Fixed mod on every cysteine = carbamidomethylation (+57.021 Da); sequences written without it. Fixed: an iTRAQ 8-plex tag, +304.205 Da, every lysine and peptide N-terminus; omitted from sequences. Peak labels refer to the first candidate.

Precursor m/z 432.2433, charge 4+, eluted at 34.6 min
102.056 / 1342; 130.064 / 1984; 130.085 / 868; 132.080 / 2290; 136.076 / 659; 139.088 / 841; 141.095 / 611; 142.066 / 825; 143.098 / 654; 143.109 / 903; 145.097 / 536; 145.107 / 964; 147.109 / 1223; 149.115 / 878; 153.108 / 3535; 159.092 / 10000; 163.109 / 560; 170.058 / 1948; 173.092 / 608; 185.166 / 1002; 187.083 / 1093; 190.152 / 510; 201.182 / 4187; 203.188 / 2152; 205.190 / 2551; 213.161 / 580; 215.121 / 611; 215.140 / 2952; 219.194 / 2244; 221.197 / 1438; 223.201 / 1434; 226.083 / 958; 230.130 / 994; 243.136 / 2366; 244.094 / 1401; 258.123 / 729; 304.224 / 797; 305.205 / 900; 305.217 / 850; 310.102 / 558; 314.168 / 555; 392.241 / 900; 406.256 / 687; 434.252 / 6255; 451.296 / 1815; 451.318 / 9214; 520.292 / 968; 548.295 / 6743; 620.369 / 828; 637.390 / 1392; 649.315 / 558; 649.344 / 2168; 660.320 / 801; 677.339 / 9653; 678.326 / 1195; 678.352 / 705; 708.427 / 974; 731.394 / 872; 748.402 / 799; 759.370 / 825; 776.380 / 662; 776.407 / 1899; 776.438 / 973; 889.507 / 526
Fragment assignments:
  451.32 y1+
  637.39 y2+
  708.43 y3+
  434.25 b1+
  548.30 b2+
  677.34 b3+
  776.41 b4+
  889.51 b5+
  620.37 y2-NH3+
  660.32 b3-NH3+
  759.37 b4-NH3+
  406.26 a1+
  649.34 a3+
  185.17 VL-CO internal
  213.16 VL internal
  226.08 NE-H2O internal
  244.09 NE internal
  258.12 AW internal
  314.17 LEA internal
  159.09 Imm-W
Leading candidate: ENEVLEAWK, firm, 99%
Modified residues: only the fixed ones
Molecular formula: C64[13C]14H124N18[15N]2O23
Theoretical neutral mass: 1724.9559 Da
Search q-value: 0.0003
Protein: Spectrin beta chain (SPTBN1, A0ABI7VQT8)
Protein positions: 1888-1896
Neutral mass: 1724.944 Da
Order taken from the database: none

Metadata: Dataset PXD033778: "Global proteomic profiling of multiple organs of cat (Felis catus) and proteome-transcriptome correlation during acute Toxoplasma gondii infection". This sample is of Felis catus origin. Experimental condition: time: 7 days post-infection. The protease here was trypsin. Measured on TripleTOF 5600.